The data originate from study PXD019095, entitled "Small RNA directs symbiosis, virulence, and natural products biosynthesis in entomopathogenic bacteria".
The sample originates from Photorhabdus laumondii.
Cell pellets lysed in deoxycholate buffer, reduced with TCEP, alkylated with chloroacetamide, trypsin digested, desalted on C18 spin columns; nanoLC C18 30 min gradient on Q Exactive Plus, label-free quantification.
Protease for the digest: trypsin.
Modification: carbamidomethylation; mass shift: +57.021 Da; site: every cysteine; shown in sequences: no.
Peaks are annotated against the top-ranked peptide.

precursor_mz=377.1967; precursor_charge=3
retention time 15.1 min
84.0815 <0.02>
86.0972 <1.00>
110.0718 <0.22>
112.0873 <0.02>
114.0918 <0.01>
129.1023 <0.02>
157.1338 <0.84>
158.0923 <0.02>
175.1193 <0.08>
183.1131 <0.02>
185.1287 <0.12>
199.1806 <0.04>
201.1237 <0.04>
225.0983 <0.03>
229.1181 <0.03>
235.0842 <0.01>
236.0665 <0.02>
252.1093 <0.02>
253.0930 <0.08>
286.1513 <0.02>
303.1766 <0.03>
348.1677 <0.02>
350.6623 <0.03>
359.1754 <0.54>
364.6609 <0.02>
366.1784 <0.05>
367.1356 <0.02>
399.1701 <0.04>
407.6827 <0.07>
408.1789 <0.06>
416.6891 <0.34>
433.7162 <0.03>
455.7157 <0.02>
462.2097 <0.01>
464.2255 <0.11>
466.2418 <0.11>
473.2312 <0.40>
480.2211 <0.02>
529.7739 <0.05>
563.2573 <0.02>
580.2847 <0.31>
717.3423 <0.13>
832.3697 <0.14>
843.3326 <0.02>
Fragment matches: {"y1+ +R": 175.1193, "y2+ +Q": 303.1766, "y3+ +Y": 466.2418, "y4+ +N": 580.2847, "y5+ +H": 717.3423, "y5++": 359.1754, "y6+ +D": 832.3697, "y6++": 416.6891, "y7++ +I": 473.2312, "y8++ +I": 529.7739, "b2+ +AI": 185.1287, "y1-NH3+": 158.0923, "y2-NH3+": 286.1513, "y4-NH3+": 563.2573, "y5-NH3++": 350.6623, "y6-H2O++": 407.6827, "y6-NH3++": 408.1789, "y7-H2O++": 464.2255, "a2+": 157.1338, "int ID-CO": 201.1237, "int DH-CO": 225.0983, "int ID": 229.1181, "int HN": 252.1093, "int DH": 253.0930, "int IDH": 366.1784, "int DHN": 367.1356, "int IDHN": 480.2211, "L/I immonium": 86.0972, "H immonium": 110.0718, "R-NH3 immonium": 112.0873}
Assignment: AIIDHNYQR [99%]
Mods: none
Chemical formula: C49H76N16O15
Error: +0.6 ppm
Share of listed intensity explained: 94%
Bonds covered: 8 of 8
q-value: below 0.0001
Organism: Photorhabdus laumondii
Measured neutral mass: 1128.568 Da